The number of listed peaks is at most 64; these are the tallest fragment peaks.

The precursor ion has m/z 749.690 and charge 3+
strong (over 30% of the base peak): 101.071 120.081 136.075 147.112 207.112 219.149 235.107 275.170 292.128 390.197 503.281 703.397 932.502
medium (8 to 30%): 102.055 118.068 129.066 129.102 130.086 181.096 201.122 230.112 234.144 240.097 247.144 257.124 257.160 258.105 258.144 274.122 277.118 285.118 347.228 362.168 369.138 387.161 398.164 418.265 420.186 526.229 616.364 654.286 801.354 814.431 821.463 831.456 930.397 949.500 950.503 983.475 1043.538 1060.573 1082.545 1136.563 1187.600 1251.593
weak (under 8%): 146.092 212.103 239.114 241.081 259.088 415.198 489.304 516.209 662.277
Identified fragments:
  101.071 imm(Q)
  102.055 imm(E)
  120.081 imm(F)
  129.102 y(1)-H2O
  130.086 y(1)-NH3
  136.075 imm(Y)
  147.112 y(1)
  201.122 SL internal
  207.112 a(2)
  212.103 QT-H2O internal
  230.112 QT internal
  235.107 b(2)
  257.124 QQ internal
  257.160 y(2)-H2O
  258.144 y(2)-NH3
  275.170 y(2)
  277.118 FE internal
  292.128 YQ internal
  390.197 y(3)
  420.186 YQQ internal
  503.281 y(4)
  526.229 b(4)
  616.364 y(5)
  654.286 b(5)
  703.397 y(6)
  801.354 b(6)
  814.431 y(7)-NH3
  831.456 y(7)
  930.397 b(7)
  932.502 y(8)
  1043.538 y(9)-NH3
Match: AYYQQFEEQQTQSLIDQK
Chance of being right: 99%
Intensity explained: 67% | Cleavages seen: 13 of 17 | Neutral mass: 2246.048 Da | Order not fixed by the main ion series: A1-Y2, Y3-Q4, E8-Q10

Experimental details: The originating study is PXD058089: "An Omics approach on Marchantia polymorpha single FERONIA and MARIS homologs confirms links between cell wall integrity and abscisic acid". This sample is of Marchantia polymorpha origin. Conditions of this sample: run type: fraction series; material: thallus with rhizoids; pooled conditions: Tak-1, Tak-2, Mpfer-1, Mpmri-1; extract: strong cation exchange fractionation; fraction: SCX fraction 6. Protease for the digest: trypsin. Which instrument and fragmentation? Q Exactive Plus and HCD.